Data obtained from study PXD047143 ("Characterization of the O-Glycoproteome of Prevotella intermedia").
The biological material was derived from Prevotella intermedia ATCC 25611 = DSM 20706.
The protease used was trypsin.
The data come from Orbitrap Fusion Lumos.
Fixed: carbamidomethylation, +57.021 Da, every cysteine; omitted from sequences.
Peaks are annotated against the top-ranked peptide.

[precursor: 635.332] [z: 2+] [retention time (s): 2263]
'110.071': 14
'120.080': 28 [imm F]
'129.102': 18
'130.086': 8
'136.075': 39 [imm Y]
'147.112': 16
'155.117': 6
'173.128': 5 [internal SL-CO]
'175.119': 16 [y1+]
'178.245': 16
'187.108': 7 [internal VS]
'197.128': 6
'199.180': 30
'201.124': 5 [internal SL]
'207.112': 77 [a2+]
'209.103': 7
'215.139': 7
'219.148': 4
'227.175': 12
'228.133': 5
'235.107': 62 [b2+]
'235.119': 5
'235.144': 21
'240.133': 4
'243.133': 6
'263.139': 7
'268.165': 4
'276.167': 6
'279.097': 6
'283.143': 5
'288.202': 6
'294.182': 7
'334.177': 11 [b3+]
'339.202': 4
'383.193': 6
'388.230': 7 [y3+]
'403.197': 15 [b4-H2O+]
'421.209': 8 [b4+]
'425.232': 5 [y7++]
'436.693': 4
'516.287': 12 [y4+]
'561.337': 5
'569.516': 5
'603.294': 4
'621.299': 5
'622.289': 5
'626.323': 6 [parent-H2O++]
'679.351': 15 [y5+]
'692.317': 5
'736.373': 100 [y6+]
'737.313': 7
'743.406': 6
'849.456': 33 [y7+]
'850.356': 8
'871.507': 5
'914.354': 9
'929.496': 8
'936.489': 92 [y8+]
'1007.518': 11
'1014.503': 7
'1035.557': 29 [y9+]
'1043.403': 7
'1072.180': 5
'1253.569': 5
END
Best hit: SFVSLGYQNVR
ID confidence: 99%
Chemical formula: C57H88N16O17
Bond coverage: 8 of 10
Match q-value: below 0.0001